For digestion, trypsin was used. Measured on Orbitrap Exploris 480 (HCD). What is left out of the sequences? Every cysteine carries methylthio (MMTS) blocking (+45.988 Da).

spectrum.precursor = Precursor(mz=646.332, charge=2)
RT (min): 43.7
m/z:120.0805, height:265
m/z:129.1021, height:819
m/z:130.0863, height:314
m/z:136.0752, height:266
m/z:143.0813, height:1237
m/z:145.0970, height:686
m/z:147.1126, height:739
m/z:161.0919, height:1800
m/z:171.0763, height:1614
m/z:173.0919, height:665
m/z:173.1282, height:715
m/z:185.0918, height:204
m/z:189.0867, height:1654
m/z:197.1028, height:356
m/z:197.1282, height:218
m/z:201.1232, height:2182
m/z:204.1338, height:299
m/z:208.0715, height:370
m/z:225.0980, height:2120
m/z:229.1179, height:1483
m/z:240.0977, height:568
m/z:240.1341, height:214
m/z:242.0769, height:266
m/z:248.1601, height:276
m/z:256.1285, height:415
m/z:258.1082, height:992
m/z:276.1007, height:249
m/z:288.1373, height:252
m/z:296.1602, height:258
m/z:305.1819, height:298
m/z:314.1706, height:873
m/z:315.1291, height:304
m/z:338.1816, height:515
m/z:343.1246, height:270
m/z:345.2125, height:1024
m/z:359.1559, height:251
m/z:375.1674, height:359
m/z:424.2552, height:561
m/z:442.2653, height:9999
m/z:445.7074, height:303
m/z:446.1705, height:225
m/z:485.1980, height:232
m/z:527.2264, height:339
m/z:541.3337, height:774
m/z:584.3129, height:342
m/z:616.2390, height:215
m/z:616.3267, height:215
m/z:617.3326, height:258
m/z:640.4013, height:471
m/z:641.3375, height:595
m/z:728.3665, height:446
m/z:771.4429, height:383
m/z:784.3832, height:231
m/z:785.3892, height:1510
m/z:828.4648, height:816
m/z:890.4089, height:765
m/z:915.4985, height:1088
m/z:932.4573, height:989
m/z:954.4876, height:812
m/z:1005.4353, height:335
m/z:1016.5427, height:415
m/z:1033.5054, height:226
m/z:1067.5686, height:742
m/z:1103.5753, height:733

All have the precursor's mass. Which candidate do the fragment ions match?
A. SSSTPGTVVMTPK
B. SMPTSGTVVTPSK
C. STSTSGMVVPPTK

Choice C (STSTSGMVVPPTK).

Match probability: 0.99
Matched peaks: 129.1021 (y1-H2O), 130.0863 (y1-NH3), 147.1126 (y1), 161.0919 (a2), 171.0763 (b2-H2O), 189.0867 (b2), 197.1282 (internal VP), 248.1601 (y2), 258.1082 (b3-H2O), 276.1007 (internal SGM), 288.1373 (internal GMV), 296.1602 (internal PPT), 345.2125 (y3), 359.1559 (b4-H2O), 375.1674 (internal SGMV), 424.2552 (y4-H2O), 442.2653 (y4), 541.3337 (y5), 640.4013 (y6), 771.4429 (y7), 828.4648 (y8), 915.4985 (y9), 1016.5427 (y10), 1103.5753 (y11)
Another precursor seems to contribute: DGSTFGSGPNTPR (2+, m/z 646.80): 584.3129 (y5), 641.3375 (y6), 728.3665 (y7), 785.3892 (y8), 932.4573 (y9), 1033.5054 (y10)